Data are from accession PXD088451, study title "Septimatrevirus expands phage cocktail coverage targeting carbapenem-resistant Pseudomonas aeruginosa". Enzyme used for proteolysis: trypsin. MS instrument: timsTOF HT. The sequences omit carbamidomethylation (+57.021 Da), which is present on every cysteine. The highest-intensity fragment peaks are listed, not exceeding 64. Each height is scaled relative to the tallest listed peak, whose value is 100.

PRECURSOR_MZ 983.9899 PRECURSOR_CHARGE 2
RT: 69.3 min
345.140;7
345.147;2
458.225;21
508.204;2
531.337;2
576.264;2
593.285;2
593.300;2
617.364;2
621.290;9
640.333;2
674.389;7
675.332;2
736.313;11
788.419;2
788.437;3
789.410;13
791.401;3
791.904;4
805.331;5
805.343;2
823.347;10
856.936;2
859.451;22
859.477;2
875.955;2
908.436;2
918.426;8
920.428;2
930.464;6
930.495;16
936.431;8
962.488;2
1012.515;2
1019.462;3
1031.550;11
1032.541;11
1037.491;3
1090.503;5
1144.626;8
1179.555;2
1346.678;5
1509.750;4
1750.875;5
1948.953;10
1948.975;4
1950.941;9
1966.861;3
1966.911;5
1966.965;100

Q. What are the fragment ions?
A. y5 617.364; y6 +G 674.389; y7 +N 788.419; y8 +A 859.451; y9 +A 930.495; y10 +T 1031.550; y11 +I 1144.626; y13 +DS 1346.678; y14 +Y 1509.750; y16 +QI 1750.875; y16(2+) 875.955; b3 +TDQ 345.140; b4 +I 458.225; b5 +Y 621.290; b6 +D 736.313; b7 +S 823.347; b8 +I 936.431; b9 +T 1037.491; b11 +AA 1179.555; b7-18 805.331; b8-18 918.426; b9-18 1019.462; b10-18 1090.503; a8 908.436; precursor 1966.965

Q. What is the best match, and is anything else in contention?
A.
- TDQIYDSITAANGSLIER 99%